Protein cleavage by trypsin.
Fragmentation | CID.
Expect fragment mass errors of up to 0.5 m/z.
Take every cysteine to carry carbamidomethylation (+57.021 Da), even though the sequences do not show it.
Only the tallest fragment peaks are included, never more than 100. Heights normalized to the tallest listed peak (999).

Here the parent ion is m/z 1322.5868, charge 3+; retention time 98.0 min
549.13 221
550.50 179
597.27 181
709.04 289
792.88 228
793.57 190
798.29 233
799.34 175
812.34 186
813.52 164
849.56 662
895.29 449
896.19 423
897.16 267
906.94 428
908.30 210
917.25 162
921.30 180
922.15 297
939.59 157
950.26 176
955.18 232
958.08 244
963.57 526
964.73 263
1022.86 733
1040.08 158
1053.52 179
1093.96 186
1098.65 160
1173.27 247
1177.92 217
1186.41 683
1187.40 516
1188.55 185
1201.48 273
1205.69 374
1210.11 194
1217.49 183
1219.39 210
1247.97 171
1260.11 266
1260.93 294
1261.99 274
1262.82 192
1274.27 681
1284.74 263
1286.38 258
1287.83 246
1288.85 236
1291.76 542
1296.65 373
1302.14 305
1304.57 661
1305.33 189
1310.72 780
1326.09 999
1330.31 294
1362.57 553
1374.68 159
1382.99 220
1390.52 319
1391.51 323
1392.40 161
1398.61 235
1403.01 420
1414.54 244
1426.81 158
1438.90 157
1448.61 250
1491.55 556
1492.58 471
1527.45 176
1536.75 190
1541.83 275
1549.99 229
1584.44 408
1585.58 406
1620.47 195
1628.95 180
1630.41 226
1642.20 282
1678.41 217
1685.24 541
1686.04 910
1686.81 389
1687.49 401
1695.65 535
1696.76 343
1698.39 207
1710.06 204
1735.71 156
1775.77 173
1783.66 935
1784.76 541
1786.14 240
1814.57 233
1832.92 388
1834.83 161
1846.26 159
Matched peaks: 549.13 (y6), 709.04 (y7 +C), 895.29 (y8 +W), 1186.41 (y10 +YQ), 1584.44 (y14), 792.88 (y14^2), 849.56 (y15^2 +L), 906.94 (y16^2 +D), 963.57 (y17^2 +L), 1093.96 (y19^2 +FI), 1491.55 (y26^2), 1685.24 (y29^2 +SWD), 1783.66 (y31^2 +PV), 1832.92 (y32^2 +V), 597.27 (b6), 1219.39 (b11), 1448.61 (b13 +NN[Deamidated]), 1390.52 (b25^2), 1201.48 (b11-18), 1527.45 (y13 or b27-18^2), 1620.47 (b15 or b28-18^2), 1187.40 (y10 13C), 1585.58 (y14 13C)
Candidates, best first:
1. ATEVPVSWDSFNN[Deamidated]GDCFILDLGNNIYQWCGSGSNK	moderate, 75%
2. ATEVPVSWDSFN[Deamidated]NGDCFILDLGNNIYQWCGSGSNK	very low, 15%
Neutral mass: 3964.739 Da